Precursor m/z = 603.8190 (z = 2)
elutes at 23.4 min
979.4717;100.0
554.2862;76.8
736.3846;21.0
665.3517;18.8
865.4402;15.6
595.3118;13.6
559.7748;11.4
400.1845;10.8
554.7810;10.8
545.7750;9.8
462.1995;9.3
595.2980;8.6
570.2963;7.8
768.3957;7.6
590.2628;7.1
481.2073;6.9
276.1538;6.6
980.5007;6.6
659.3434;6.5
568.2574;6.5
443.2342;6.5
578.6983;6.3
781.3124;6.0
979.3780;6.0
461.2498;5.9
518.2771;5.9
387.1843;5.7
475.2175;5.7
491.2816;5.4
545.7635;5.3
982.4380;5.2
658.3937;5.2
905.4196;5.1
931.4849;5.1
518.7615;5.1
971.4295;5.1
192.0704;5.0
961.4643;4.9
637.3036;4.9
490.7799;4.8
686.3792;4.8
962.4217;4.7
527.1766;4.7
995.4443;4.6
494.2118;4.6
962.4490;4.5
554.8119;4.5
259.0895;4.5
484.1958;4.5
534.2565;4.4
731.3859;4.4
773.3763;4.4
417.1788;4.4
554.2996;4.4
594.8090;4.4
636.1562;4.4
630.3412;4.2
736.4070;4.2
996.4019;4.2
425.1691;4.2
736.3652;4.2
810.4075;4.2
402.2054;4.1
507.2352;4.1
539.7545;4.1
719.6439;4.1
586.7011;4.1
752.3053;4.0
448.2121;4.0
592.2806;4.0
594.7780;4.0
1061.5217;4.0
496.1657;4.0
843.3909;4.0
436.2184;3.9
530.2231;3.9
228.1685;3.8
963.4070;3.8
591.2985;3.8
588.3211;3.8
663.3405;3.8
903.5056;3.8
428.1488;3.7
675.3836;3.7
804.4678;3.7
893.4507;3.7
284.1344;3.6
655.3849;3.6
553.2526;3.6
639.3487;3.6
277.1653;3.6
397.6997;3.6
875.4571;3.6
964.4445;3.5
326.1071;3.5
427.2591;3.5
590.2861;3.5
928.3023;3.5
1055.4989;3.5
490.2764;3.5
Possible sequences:
1) VKNEAFIEEK 99%
Mods: none
Formula: C54H87N13O18
Monoisotopic mass: 1205.6292 Da
Precursor error: -4.8 ppm
Share of listed intensity explained: 44%
Backbone bonds with an ion: 7 of 9
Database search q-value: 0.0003
Protein match: RNA polymerase-associated protein RapA (NEF87_000478, A0ABY6HLL0)
Residues: 802-811
Taxon: Candidatus Lokiarchaeum
Fragment matches:
- 276.1538: y2 +EK
- 518.2771: y4 +IE
- 665.3517: y5 +F
- 736.3846: y6 +A
- 865.4402: y7 +E
- 979.4717: y8 +N
- 554.2862: y9++ +K
- 228.1685: b2 +VK
- 931.4849: b8
- 387.1843: y3-H2O
- 961.4643: y8-H2O
- 962.4490: y8-NH3
- 545.7750: y9-NH3++
- 594.8090: precursor-H2O++
- 595.3118: precursor-NH3++
- 259.0895: internal EE
- 462.1995: internal NEAF

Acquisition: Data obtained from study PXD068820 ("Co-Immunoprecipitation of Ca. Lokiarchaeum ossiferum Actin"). Organism of origin: Candidatus Lokiarchaeum ossiferum. The peptides result from digestion with trypsin. Recorded on timsTOF HT.